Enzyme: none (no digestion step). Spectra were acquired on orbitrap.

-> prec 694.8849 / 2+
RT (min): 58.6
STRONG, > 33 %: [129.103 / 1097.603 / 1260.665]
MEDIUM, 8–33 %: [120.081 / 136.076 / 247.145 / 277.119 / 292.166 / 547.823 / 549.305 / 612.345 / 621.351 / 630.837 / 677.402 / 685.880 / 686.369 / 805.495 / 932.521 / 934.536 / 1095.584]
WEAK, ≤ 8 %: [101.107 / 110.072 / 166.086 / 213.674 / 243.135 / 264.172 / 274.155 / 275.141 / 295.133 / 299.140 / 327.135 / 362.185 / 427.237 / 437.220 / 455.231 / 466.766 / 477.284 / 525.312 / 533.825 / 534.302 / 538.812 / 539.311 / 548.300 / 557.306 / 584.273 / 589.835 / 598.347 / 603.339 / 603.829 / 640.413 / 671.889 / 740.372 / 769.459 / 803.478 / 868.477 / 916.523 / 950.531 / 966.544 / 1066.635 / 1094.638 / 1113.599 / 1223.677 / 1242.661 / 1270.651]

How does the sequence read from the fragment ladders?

With m/z 694.8849 and charge 2+, the precursor has a neutral mass of 1387.755 Da.

y ions, from the C-terminus, starting at water plus a proton (19.018):
y1 166.086: +147.068 = F
y2 295.133: +129.047 = E
y? 677.402: +382.269 = a stretch of undetermined residues
y? 805.495: +128.093 = K
y? 934.536: +129.041 = E
y? 1097.603: +163.067 = Y
y? 1260.665: +163.062 = Y
MH+ minus the last y ion: 128.10 = K

From the N-terminus, the b series, with one proton (1.007) as its origin:
b2 292.166: +291.159 = a gap, perhaps K + Y
b3 455.231: +163.065 = Y
b4 584.273: +129.042 = E
b6 868.477: +284.204 = a gap, perhaps K + R
b8 1094.638: +226.161 = possibly L/I + L/I
b9 1223.677: +129.039 = E
Final b -> MH+ less water: 147.07 = F

Between the cleavages of b 868.477 and y 677.402, by the precursor mass: 156.11 = R

That gives KYYEKR<226.161>EF; these steps do not settle the rest.

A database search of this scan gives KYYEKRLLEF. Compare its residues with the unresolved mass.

- LL: calculated 226.168, observed 226.161
Calculated mass 1387.750 Da; observed 1387.755 Da.

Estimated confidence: high, 99%
Fragment matches: 101.107 (a1+) | 120.081 (immonium F) | 136.076 (immonium Y) | 166.086 (y1+) | 243.135 (internal-LE) | 264.172 (a2+) | 274.155 (b2-H2O+) | 275.141 (b2-NH3+) | 277.119 (y2-H2O+) | 292.166 (b2+) | 295.133 (y2+) | 299.140 (internal-YY-CO) | 327.135 (internal-YY) | 427.237 (a3+) | 437.220 (b3-H2O+) | 455.231 (b3+) | 538.812 (b8-H2O++) | 539.311 (b8-NH3++) | 547.823 (b8++) | 549.305 (y8++) | 584.273 (b4+) | 603.339 (b9-H2O++) | 603.829 (b9-NH3++) | 612.345 (b9++) | 630.837 (y9++) | 677.402 (y5+) | 685.880 (precursor-H2O++) | 686.369 (precursor-NH3++) | 805.495 (y6+) | 868.477 (b6+) | 916.523 (y7-H2O+) | 934.536 (y7+) | 1094.638 (b8+) | 1097.603 (y8+) | 1223.677 (b9+) | 1242.661 (y9-H2O+) | 1260.665 (y9+)